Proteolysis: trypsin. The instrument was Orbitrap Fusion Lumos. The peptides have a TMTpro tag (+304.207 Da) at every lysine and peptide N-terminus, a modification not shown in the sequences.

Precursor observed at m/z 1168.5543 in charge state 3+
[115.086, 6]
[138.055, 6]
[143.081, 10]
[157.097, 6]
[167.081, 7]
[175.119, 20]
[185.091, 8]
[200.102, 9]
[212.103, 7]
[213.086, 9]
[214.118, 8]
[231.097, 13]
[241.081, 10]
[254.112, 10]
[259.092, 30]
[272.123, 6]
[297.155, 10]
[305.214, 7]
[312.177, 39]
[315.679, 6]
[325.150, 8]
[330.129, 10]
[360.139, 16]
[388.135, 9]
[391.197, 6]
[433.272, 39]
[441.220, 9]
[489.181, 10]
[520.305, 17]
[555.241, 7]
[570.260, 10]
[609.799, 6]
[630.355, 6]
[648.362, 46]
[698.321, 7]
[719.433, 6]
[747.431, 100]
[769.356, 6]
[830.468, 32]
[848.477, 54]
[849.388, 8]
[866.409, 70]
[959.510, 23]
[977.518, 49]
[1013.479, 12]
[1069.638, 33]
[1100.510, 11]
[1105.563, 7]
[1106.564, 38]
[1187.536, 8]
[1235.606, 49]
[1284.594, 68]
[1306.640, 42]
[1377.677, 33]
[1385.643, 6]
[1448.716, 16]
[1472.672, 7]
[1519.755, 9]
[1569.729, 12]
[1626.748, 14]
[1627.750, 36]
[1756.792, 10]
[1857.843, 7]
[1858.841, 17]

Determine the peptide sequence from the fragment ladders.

At charge 3+, a precursor m/z of 1168.5543 gives a neutral mass of 3502.641 Da.

The y series goes from the C-terminus, and its starting value is water plus a proton (19.018):
y1 175.119: +156.101 = R
y2 312.177: +137.058 = H
y3 441.220: +129.043 = E
y4 570.260: +129.040 = E
y5 698.321: +128.061 = Q
y6 769.356: +71.035 = A
y7 866.409: +97.053 = P
y8 1013.479: +147.070 = F
y9 1100.510: +87.031 = S
y10 1187.536: +87.026 = S
y11 1284.594: +97.058 = P
y12 1385.643: +101.049 = T
y13 1472.672: +87.029 = S
y14 1569.729: +97.057 = P
y15 1626.748: +57.019 = G
Beyond the last y ion, up to the whole peptide (MH+): 1876.90 = a stretch of undetermined residues

b series, N-terminal residue first, counted from a proton (1.007):
b1 433.272: +432.265 = Q with the terminal +304.21
b2 520.305: +87.033 = S
b3 648.362: +128.057 = Q
b4 747.431: +99.069 = V
b5 848.477: +101.046 = T
b6 977.518: +129.041 = E
b7 1106.564: +129.046 = E
b8 1235.606: +129.042 = E
b9 1306.640: +71.034 = A
b10 1377.677: +71.037 = A
b11 1448.716: +71.039 = A
b12 1519.755: +71.039 = A

Joining the ladders at b 1519.755 and y 1626.748: 358.15 = a stretch of undetermined residues

The steps fix QSQVTEEEAAAA<gap 358.15>GPSTPSSFPAQEEHR, where a mass stands for residues that they leave open.

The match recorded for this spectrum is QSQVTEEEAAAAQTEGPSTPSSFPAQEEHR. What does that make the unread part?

358.15 Da is QTE, whose residues add up to 358.149.
Whole peptide: calculated 3502.641 Da, measured 3502.641.

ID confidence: almost certain
Peak labels: int(AA-CO) 115.086, int(AA) 143.081, int(PS-CO) 157.097, int(PS-H2O) 167.081, y1 175.119, int(PS) 185.091, int(AQ) 200.102, int(TE-H2O) 213.086, int(AAA) 214.118, int(TE) 231.097, int(EE-H2O) 241.081, int(EAA-H2O) 254.112, int(EE) 259.092, int(EAA) 272.123, int(PAQ) 297.155, whole tag 305.214, y2 312.177, int(EEA) 330.129, int(TEE) 360.139, int(EEE) 388.135, b1 433.272, y3 441.220, int(TEEE) 489.181, b2 520.305, int(PAQEE) 555.241, y4 570.260, b3-H2O 630.355, b3 648.362, y5 698.321, a4 719.433, b4 747.431, y6 769.356, b5-H2O 830.468, b5 848.477, y7-NH3 849.388, y7 866.409, b6-H2O 959.510, b6 977.518, y8 1013.479, y9 1100.510, b7 1106.564, y10 1187.536, b8 1235.606, y11 1284.594, b9 1306.640, b10 1377.677, y12 1385.643, b11 1448.716, y13 1472.672, b12 1519.755, y14 1569.729, y15 1626.748